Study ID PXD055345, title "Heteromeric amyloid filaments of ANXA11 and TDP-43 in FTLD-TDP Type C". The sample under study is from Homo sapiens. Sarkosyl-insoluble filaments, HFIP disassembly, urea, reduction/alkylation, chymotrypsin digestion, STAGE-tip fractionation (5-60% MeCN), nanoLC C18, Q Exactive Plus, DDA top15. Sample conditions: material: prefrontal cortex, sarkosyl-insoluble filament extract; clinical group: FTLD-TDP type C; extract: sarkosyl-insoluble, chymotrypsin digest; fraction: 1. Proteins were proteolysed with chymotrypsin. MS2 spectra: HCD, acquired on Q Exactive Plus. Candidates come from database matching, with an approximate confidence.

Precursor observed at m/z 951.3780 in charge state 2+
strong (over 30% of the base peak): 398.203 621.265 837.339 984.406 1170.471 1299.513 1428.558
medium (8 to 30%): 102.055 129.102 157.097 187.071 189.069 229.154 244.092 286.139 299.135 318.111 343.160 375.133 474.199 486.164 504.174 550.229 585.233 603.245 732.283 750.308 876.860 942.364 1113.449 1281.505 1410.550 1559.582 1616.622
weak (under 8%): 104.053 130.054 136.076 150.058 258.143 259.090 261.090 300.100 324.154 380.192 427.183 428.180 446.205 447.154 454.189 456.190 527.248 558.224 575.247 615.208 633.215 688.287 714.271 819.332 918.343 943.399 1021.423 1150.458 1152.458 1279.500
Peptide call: VGEGMEEGEFSEAREDM 99%
Chemical formula: C76H116N20O33S2 | Theoretical neutral mass: 1900.7455 Da | Error: -2.1 ppm | Cleavages seen: 14 of 16 | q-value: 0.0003 | Measured neutral mass: 1900.741 Da | Cleavage: one end was not made by the enzyme | Stretches of unproven order: V1-G2, R14-E15
Peak annotations: y1 150.058, y4 550.229, y5 621.265, y6 750.308, y7 837.339, y8 984.406, y9 1113.449, y10 1170.471, y11 1299.513, y12 1428.558, y13 1559.582, y14 1616.622, b2 157.097, b3 286.139, b4 343.160, b5 474.199, b6 603.245, b7 732.283, b9 918.343, b11 1152.458, b15++ 819.332, b16++ 876.860, y12-H2O 1410.550, b5-H2O 456.190, b6-H2O 585.233, b7-H2O 714.271, a2 129.102, a3 258.143, a5 446.205, a6 575.247, precursor-H2O++ 942.364, GE internal 187.071, GM internal 189.069, GEG internal 244.092, EE internal 259.090, ME internal 261.090, EGM-H2O internal 300.100, EGM internal 318.111, GEGM internal 375.133, EGME internal 447.154, imm. E 102.055, imm. M 104.053